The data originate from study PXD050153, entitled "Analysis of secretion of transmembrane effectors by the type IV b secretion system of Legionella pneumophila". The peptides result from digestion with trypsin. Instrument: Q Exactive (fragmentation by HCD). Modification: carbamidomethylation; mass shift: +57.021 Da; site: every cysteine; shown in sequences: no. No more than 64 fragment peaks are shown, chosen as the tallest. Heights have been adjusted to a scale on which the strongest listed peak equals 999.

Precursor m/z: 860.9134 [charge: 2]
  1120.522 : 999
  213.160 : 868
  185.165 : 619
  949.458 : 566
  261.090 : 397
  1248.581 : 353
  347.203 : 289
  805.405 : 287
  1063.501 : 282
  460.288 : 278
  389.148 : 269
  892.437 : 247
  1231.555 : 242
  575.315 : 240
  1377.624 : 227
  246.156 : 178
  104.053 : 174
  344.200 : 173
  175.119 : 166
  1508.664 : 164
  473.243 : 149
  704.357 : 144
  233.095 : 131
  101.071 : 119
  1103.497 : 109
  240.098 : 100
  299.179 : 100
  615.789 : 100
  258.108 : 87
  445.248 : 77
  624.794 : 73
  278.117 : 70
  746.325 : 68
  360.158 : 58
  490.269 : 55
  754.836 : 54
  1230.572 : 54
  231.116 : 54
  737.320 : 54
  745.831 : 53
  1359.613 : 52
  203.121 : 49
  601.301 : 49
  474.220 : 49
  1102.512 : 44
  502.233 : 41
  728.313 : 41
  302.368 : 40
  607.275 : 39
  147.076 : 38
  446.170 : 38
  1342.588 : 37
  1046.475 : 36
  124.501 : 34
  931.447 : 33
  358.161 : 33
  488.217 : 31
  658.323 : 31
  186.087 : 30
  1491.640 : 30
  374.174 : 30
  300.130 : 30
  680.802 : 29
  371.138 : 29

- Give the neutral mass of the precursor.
  Applying (m/z − 1.00728) × 2 yields 1719.812 Da.

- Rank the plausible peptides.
  LVMEQGNGSTEDLTAR
Assignment confidence: high

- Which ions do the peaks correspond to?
  101.07 Q immonium, 104.05 M immonium, 175.12 y1, 185.17 a2, 186.09 QG internal, 203.12 VM-CO internal, 213.16 b2, 231.12 VM internal, 233.10 ME-CO internal, 240.10 EQ-H2O internal, 246.16 y2, 258.11 EQ internal, 261.09 ME internal, 300.13 QGN internal, 344.20 b3, 347.20 y3, 358.16 EDL internal, 360.16 VME internal, 371.14 MEQ-H2O internal, 389.15 MEQ internal, 445.25 a4, 446.17 MEQG internal, 460.29 y4, 473.24 b4, 488.22 VMEQ internal, 575.32 y5, 601.30 b5, 615.79 y12-H2O++, 624.79 y12++, 658.32 b6, 680.80 y13-NH3++, 704.36 y6, 745.83 y14-H2O++, 746.33 y14-NH3++, 754.84 y14++, 805.41 y7, 892.44 y8, 931.45 y9-H2O, 949.46 y9, 1046.48 y10-NH3, 1063.50 y10, 1102.51 y11-H2O, 1103.50 y11-NH3, 1120.52 y11, 1230.57 y12-H2O, 1231.56 y12-NH3, 1248.58 y12, 1359.61 y13-H2O, 1377.62 y13, 1491.64 y14-NH3, 1508.66 y14

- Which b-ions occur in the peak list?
  b2, b3, b4, b5 and b6.